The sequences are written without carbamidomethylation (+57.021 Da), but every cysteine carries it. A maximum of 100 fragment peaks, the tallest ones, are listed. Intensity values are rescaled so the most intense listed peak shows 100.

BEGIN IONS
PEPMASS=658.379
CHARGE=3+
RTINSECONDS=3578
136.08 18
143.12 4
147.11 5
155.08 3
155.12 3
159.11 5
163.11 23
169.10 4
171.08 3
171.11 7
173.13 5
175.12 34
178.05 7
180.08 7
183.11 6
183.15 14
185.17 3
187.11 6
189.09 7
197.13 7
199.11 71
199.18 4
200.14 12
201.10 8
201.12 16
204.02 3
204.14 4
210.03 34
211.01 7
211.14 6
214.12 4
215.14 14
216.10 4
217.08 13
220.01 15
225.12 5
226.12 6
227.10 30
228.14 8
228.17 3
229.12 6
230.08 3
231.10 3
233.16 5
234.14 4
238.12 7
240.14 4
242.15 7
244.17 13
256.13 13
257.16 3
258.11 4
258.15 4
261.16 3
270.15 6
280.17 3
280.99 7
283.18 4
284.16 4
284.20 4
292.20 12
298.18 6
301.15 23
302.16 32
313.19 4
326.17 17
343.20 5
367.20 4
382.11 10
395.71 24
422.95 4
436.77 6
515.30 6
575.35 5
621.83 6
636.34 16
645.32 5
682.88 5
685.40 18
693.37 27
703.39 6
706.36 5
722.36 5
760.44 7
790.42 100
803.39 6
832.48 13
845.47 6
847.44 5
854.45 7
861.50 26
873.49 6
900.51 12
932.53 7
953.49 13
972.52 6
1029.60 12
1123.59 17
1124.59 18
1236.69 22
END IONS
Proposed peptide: IGLPEVKLGIYPGFGGTVR [firm, 99%]
Modifications: none
Formula: C93H149N23O24
Theoretical neutral mass: 1972.1146 Da
Bond coverage: 10 of 18
Marked peaks:
136.08  imm. Y
143.12  a2
171.11  b2
175.12  y1
216.10  int(GGT)
240.14  int(GTV-H2O)
257.16  y2-NH3
258.15  int(GTV)
284.20  b3
326.17  int(PEV)
395.71  y8++
636.34  y6
682.88  y13++
693.37  y7
790.42  y8
845.47  y16++
953.49  y9
1123.59  y11
1124.59  y11 13C
1236.69  y12

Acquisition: Digested with trypsin. Fragment spectra were generated by HCD and measured on Q Exactive HF.